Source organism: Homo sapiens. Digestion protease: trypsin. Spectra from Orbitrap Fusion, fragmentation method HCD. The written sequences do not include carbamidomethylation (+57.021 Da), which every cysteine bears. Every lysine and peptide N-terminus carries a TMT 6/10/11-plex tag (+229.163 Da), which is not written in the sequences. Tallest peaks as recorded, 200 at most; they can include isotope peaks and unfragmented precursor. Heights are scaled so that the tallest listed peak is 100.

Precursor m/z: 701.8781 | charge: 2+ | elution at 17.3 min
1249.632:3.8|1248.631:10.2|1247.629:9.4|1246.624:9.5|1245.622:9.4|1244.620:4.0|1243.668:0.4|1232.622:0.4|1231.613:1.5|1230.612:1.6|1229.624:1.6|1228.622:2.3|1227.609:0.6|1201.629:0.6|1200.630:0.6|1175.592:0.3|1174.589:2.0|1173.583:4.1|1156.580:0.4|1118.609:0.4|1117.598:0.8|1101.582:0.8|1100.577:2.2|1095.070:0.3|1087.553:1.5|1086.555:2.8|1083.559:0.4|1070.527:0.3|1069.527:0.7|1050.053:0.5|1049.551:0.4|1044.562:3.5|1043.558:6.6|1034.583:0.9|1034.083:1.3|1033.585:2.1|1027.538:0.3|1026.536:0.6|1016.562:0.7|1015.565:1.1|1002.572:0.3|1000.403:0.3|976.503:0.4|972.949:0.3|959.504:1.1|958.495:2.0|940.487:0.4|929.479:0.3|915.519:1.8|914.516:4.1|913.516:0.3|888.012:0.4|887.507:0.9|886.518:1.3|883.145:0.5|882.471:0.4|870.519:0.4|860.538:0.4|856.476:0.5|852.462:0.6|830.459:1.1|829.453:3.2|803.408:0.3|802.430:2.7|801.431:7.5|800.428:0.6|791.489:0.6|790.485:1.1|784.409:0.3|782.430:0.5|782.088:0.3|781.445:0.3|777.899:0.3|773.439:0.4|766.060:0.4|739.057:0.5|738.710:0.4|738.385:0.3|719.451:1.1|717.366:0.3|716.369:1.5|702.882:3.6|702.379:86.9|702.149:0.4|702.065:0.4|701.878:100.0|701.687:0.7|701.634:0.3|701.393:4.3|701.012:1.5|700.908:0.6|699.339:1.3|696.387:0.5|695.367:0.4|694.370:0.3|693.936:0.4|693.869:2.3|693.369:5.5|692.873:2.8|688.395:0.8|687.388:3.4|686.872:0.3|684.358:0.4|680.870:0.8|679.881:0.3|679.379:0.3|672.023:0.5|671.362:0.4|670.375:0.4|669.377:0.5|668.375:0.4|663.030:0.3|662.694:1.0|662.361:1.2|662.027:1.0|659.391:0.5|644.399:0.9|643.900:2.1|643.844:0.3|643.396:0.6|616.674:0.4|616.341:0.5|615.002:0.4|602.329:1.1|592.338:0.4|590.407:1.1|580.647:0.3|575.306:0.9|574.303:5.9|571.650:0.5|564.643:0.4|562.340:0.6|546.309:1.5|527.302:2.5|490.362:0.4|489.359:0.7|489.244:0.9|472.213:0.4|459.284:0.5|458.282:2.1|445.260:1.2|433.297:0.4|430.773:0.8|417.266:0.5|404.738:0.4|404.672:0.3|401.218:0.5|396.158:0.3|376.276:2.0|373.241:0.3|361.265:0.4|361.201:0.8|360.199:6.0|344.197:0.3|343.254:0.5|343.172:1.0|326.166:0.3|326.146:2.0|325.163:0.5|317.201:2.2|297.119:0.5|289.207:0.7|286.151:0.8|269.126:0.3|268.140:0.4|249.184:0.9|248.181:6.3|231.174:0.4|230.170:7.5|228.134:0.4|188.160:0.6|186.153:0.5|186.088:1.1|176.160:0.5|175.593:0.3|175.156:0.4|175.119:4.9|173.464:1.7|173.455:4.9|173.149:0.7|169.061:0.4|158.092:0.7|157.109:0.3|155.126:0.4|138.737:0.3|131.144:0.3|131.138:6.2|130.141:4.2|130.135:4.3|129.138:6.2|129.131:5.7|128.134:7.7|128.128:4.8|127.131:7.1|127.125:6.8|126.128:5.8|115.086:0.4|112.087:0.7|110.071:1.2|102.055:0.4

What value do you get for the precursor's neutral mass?
1401.742 Da, found by subtracting 1.00728 from the m/z and multiplying the difference by 2.

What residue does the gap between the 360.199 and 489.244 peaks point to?
The spacing of 129.045 matches glutamate (E), whose residue mass is 129.043.

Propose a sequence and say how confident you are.
SQELNLEGQR
Assignment confidence: high

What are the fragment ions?
102.055 is imm(E), 112.087 is imm(R-17), 126.128 is reporter, 127.125 is reporter, 127.131 is reporter, 128.128 is reporter, 128.134 is reporter, 129.131 is reporter, 129.138 is reporter, 130.135 is reporter, 130.141 is reporter, 131.138 is reporter, 131.144 is reporter, 157.109 is y1-18, 158.092 is y1-17, 175.119 is y1, 186.088 is internal GQ, 228.134 is internal LN, 230.170 is tag ion, 231.174 is tag ion M+1, 286.151 is y2-17, 289.207 is a1, 317.201 is b1, 343.172 is y3-17, 360.199 is y3, 361.201 is y3 M+1, 417.266 is a2, 445.260 is b2, 472.213 is y4-17, 489.244 is y4, 546.309 is a3, 574.303 is b3, 575.306 is b3 M+1, 602.329 is y5, 659.391 is a4, 669.377 is b4-18, 670.375 is b4-18 M+1, 687.388 is b4, 688.395 is b4 M+1, 692.873 is parent-18^2, 693.369 is parent-17^2, 693.869 is parent-17^2 M+1, 694.370 is parent-17^2 M+2, 699.339 is y6-17, 701.878 is parent^2, 702.379 is parent^2 M+1, 702.882 is parent^2 M+2, 716.369 is y6, 717.366 is y6 M+1, 773.439 is a5, 784.409 is b5-17, 801.431 is b5, 802.430 is b5 M+1, 829.453 is y7, 830.459 is y7 M+1, 886.518 is a6, 914.516 is b6, 915.519 is b6 M+1, 940.487 is y8-18, 958.495 is y8, 959.504 is y8 M+1, 1015.565 is a7, 1016.562 is a7 M+1, 1026.536 is b7-17, 1027.538 is b7-17 M+1, 1043.558 is b7, 1044.562 is b7 M+1, 1069.527 is y9-17, 1070.527 is y9-17 M+1, 1083.559 is b8-17, 1086.555 is y9, 1087.553 is y9 M+1, 1100.577 is b8, 1101.582 is b8 M+1